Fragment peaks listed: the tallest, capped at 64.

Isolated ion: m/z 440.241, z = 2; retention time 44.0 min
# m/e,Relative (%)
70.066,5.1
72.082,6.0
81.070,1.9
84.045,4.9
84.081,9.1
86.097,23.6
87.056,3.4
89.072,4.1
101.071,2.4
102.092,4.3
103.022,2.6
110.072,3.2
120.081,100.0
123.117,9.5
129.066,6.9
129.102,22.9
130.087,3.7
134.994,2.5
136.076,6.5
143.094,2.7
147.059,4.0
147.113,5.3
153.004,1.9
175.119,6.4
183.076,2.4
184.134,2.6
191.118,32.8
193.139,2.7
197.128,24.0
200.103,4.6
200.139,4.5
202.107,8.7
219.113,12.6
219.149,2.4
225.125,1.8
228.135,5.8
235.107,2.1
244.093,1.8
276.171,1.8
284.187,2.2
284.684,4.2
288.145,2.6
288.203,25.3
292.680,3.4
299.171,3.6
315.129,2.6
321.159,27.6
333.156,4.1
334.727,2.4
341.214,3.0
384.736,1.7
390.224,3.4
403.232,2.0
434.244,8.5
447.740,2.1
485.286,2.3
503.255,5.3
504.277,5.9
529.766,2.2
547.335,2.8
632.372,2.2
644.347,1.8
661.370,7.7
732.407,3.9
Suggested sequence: FANLIC[+71.0371]K
Posterior probability: 0.90
Also possible: -
Intensity explained: 58%
Precursor neutral mass: 878.467 Da
Order not shown by the fragments: none
Peak labels: 147.113 is y1; 321.159 is y2; 434.244 is y3; 661.370 is y5; 732.407 is y6; 219.113 is b2; 333.156 is b3; 129.102 is y1-H2O; 130.087 is y1-NH3; 644.347 is y5-NH3; 191.118 is a2; 200.139 is NL-CO internal; 228.135 is NL internal; 299.171 is ANL internal; 84.081 is immonium K-NH3; 86.097 is immonium L/I; 87.056 is immonium N; 120.081 is immonium F

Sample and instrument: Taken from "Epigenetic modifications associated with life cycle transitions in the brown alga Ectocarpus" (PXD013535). The biological source of the sample is Ectocarpus siliculosus. The sample: strain: Ec32; material: histones from isolated nuclei; extract: acid-extracted histones, SDS-PAGE gel band, protease digest. The digest was prepared with trypsin. Tandem mass spectra were obtained on Q Exactive HF-X by means of HCD fragmentation.